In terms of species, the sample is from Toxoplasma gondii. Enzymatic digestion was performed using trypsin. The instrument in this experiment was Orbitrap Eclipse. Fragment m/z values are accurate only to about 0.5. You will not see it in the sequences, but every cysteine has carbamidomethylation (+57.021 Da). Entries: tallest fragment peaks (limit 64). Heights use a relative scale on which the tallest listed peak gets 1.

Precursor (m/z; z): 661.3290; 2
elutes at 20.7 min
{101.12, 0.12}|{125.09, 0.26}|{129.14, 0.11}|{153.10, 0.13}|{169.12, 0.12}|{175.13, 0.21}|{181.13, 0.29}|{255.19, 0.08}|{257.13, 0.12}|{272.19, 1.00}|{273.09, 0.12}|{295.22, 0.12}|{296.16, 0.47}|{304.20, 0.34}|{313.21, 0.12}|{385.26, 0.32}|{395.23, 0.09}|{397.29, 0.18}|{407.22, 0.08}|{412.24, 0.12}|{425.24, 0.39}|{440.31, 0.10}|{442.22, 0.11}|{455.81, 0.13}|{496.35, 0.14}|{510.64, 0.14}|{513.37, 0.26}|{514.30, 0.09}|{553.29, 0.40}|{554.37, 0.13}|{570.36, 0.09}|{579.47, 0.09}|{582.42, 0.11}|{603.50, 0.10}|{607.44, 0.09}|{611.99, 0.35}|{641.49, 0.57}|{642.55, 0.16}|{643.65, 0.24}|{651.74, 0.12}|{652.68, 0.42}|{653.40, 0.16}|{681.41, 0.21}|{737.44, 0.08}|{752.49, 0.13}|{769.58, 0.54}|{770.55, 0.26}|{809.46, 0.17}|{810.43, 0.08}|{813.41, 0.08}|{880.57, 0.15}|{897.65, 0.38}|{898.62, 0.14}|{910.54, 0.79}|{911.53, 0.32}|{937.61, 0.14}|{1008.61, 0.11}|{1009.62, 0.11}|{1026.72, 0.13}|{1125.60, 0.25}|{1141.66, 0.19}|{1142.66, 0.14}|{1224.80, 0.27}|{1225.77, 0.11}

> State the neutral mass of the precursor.
1320.643 Da = 2 × (m/z − 1.00728).

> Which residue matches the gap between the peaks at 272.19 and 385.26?
That is a gap of 113.07, so it matches leucine or isoleucine (L/I) (residue mass 113.08).

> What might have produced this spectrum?
1) DATPAGHSEALPR [confident, 99%]

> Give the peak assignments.
169.12  b2-H2O+
175.13  y1+
255.19  y2-NH3+
272.19  y2+
385.26  y3+
513.37  b6+
514.30  b6+ isotope
652.68  prec-H2O++
737.44  b8+
809.46  y7+
810.43  y7+ isotope
937.61  y9+

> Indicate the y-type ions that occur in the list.
y1, y2, y3, y7 and y9.

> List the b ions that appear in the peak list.
b6 and b8.

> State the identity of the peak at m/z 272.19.
You are looking at y2+ at m/z 272.19, which corresponds to the last 2 residues (PR), charge 1+.